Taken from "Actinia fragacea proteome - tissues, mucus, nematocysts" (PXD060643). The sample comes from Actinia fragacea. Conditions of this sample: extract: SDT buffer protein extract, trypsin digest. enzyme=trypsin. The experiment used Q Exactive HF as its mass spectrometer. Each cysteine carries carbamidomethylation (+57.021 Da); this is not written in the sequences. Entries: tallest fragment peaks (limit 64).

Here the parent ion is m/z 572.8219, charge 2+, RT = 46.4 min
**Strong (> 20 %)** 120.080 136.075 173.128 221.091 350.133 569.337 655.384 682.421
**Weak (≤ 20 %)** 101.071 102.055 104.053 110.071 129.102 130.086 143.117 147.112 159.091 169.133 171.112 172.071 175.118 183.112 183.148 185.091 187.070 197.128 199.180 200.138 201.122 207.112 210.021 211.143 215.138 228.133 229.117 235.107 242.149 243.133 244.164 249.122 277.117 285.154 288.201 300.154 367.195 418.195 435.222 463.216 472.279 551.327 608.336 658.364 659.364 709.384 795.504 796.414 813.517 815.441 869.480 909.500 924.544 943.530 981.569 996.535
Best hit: YGEIIPSPIR, high, 99%
Modifications: none | Formula: C53H85N13O15 | Calculated monoisotopic mass: 1143.6288 Da | Matched intensity: 42% | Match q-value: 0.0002 | Protein match: Succinate-semialdehyde dehydrogenase (LOC116301406, A0A6P8IHX6) | Location: 135-144 | Measured neutral mass: 1143.629 Da | Peptide ends: one end was not made by the enzyme | Order taken from the database: P6-P8
Matched peaks: 175.118 = y1, 288.201 = y2, 569.337 = y5, 682.421 = y6, 795.504 = y7, 924.544 = y8, 981.569 = y9, 221.091 = b2, 350.133 = b3, 463.216 = b4, 551.327 = y5-H2O, 435.222 = a4, 300.154 = int. GEI, 102.055 = immonium E, 136.075 = immonium Y